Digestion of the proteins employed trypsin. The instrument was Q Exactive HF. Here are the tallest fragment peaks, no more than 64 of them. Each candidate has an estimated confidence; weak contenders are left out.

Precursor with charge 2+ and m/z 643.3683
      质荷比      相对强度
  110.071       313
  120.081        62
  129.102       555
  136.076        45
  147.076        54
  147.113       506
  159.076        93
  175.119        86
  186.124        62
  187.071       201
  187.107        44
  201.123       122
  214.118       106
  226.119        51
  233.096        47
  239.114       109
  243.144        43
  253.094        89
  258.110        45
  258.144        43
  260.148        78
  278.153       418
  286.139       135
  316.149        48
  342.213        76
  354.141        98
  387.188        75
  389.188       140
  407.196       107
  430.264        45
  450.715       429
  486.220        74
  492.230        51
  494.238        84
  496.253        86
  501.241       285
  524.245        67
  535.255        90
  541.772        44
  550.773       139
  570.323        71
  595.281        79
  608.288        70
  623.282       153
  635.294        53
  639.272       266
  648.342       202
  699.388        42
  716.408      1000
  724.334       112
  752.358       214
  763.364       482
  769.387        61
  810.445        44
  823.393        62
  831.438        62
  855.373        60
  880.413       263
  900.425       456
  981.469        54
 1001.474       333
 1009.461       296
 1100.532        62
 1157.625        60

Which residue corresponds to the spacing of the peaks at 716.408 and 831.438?
Taking the difference yields 115.030, in agreement with aspartate (D), residue mass 115.027.

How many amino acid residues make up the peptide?
11 amino acid residues.

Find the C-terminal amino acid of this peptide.
Arginine, i.e. R.

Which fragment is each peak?
mz,ion
175.119,y1
716.408,y6
831.438,y7
1157.625,y10
243.144,b2
342.213,b3
570.323,b5
699.388,y6-NH3
226.119,b2-NH3
136.076,immonium Y

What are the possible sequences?
- KNVIDPPIYAR: 0.99